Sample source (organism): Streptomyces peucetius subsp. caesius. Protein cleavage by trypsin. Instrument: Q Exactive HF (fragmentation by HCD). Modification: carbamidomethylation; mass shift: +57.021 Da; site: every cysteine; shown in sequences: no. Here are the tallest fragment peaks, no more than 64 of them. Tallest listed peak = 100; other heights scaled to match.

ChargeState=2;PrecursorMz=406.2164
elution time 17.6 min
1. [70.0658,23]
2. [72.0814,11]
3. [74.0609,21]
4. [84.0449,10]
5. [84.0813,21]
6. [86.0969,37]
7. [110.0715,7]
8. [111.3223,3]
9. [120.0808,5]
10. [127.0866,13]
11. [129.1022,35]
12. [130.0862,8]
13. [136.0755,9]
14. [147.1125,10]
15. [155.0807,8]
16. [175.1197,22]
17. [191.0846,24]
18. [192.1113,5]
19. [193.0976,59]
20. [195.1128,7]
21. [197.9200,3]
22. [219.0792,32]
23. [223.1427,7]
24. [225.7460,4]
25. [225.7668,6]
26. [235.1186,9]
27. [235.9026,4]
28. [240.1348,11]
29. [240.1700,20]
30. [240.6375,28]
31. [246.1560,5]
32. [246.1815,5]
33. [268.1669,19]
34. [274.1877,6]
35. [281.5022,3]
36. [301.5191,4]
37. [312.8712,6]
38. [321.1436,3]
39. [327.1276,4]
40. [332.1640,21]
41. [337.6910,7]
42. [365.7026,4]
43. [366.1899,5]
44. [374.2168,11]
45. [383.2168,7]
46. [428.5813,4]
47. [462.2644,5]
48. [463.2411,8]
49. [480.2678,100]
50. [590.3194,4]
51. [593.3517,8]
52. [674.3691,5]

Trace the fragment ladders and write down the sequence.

Converting the precursor at m/z 406.2164 (2+) to neutral mass gives 810.418 Da.

y series, reading in from the C-terminus, initial value water plus a proton (19.018):
y1 175.1197: +156.1019 = R
y2 246.1560: +71.0363 = A
y3 383.2168: +137.0608 = H
y4 480.2678: +97.0510 = P
y5 593.3517: +113.0839 = L/I
End of the y ladder to MH+: 218.07 = a gap that could be A + M(+15.99), or M + S

b ions read from the N-terminal end; the starting point is a proton (1.007):
b2 219.0792: +218.0719 = a gap that could be A + M(+15.99), or M + S
b3 332.1640: +113.0848 = L/I

Combined: [gap 218.0719]LPHAR. These steps give only the mass of each gap. Read L as L or I.

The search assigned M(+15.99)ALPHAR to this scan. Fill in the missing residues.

- M(+15.99)A: calculated 218.073, observed 218.0719
The whole peptide comes to 810.417 Da, against 810.418 measured.

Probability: 99%
Interpreted peaks:
- 70.07: immonium P
- 86.10: immonium L/I
- 110.07: immonium H
- 155.08: b2-64
- 175.12: y1
- 191.08: a2
- 219.08: b2
- 235.12: int. PH
- 240.64: y4^2+
- 246.16: y2
- 268.17: b3-64
- 332.16: b3
- 366.19: y3-17
- 374.22: precursor-64^2+
- 383.22: y3
- 463.24: y4-17
- 480.27: y4
- 593.35: y5